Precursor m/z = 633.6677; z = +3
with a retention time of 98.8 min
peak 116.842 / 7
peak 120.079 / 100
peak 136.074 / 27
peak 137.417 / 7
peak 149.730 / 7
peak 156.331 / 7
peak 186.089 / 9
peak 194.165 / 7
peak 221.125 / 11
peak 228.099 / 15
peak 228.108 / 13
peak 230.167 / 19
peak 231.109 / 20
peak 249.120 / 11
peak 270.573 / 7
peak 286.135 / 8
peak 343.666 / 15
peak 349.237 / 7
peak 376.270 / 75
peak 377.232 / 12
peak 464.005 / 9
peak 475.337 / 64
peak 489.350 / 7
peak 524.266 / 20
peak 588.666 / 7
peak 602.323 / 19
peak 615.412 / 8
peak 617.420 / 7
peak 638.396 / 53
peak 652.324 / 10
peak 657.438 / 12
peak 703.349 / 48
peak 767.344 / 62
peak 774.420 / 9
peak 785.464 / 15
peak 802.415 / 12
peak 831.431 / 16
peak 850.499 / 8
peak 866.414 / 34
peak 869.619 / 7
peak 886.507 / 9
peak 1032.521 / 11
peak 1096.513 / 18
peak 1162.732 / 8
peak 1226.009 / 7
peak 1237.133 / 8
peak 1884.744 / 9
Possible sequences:
1. [+229.1629]-FM[+15.9949]QDVFTFYVK[+229.1629] - confident, 99%
Modifications: a TMT 6/10/11-plex tag on the N-terminus, oxidation on M2 and a TMT 6/10/11-plex tag on K11 | Formula: C86[13C]8H137N15[15N]2O22S | Calculated mass: 1898.0054 Da | Explained intensity: 71% | Cleavages seen: 10 of 10 | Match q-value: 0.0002 | Taxon: Mus musculus | Measured neutral mass: 1897.981 Da | Order taken from the database: none
Peak identities:
- immonium F, 120.08
- immonium Y, 136.07
- int FT-28, 221.13
- cleaved tag, 230.17
- int FT-18, 231.11
- int FT, 249.12
- a1, 349.24
- y1, 376.27
- b1, 377.23
- y2, 475.34
- b2, 524.27
- y3, 638.40
- b3, 652.32
- b4-64, 703.35
- b4, 767.34
- y4, 785.46
- b5-64, 802.42
- b5, 866.41
- y5, 886.51
- b7-18, 1096.51

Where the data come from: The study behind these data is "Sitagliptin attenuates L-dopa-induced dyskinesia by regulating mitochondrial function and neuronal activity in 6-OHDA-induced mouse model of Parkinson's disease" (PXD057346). Material from Mus musculus was analysed. Conditions of this sample: run type: fraction series; material: striatum; mixed conditions: vehicle + L-dopa and sitagliptin + L-dopa; fraction: fraction 05. Proteins were digested with trypsin. The instrument in this experiment was Orbitrap Exploris 240; ions were fragmented by HCD.